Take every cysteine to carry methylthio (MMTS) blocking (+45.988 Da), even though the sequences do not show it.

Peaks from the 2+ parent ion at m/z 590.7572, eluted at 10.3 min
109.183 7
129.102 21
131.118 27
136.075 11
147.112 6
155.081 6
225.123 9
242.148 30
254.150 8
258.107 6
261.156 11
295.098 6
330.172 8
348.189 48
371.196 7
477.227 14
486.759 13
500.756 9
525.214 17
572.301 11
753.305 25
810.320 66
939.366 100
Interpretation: LQEGPTSCSGR [0.90]
Elemental formula: C45H77N15O18S2 | Theoretical neutral mass: 1179.5012 Da | Error: -1.2 ppm | Share of listed intensity explained: 57% | Backbone bonds with an ion: 3 of 10 | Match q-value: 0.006 | From protein: Scavenger receptor cysteine-rich type 1 protein M130 (CD163, Q86VB7) | Neutral mass: 1179.500 Da | Stretches of unproven order: L1-Q2, P5-R11
Marked peaks:
| m/z | ion |
|---|---|
| 939.366 | y9 |
| 810.320 | y8 |
| 242.148 | b2 |
| 753.305 | y7 |
| 525.214 | y10-H2O++ |
| 225.123 | b2-NH3 |
| 371.196 | b3 |
| 258.107 | internal QE |
| 155.081 | internal GP |

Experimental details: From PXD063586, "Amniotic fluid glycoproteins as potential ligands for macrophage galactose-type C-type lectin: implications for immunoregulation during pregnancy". The sample under study is from Homo sapiens. Sample conditions: material: amniotic fluid. The digestion used trypsin. Mass spectrometer used: Orbitrap Exploris 480.